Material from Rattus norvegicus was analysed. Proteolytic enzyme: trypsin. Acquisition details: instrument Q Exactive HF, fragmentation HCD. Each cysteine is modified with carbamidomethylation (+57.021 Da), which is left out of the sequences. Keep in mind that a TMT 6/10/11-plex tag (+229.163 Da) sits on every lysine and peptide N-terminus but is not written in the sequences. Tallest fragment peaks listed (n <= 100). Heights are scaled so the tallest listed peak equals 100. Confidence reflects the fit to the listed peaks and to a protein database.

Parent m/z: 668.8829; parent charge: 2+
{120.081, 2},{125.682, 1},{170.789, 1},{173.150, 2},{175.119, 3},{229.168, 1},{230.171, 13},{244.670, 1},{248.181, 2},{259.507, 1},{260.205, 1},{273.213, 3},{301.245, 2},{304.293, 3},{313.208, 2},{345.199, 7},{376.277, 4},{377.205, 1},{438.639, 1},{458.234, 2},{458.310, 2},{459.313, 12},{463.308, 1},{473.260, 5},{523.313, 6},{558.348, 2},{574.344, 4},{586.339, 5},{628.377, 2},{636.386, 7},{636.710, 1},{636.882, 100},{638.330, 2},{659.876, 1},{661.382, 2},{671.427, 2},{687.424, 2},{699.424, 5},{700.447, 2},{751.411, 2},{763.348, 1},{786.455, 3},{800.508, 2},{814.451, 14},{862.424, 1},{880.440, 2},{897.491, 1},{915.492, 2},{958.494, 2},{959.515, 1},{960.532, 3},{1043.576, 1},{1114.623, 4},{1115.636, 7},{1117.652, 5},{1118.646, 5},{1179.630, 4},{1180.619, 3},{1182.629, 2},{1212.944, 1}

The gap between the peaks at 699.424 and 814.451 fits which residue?
That is a gap of 115.027, so it matches aspartate (D) (residue mass 115.027).

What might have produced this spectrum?
  DQLIDM[Oxidation]K (0.99)

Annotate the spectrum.
whole tag: 230.171
b1: 345.199
y1: 376.277
y2-CH4SO: 459.313
b2: 473.260
y2: 523.313
a3: 558.348
y3-CH4SO: 574.344
b3: 586.339
parent-CH4SO(2+): 636.882
y3: 638.330
parent-H2O(2+): 659.876
a4: 671.427
y4-CH4SO: 687.424
b4: 699.424
y4: 751.411
a5: 786.455
y5-CH4SO: 800.508
b5: 814.451
b6-CH4SO: 897.491

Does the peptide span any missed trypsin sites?
The peptide contains none.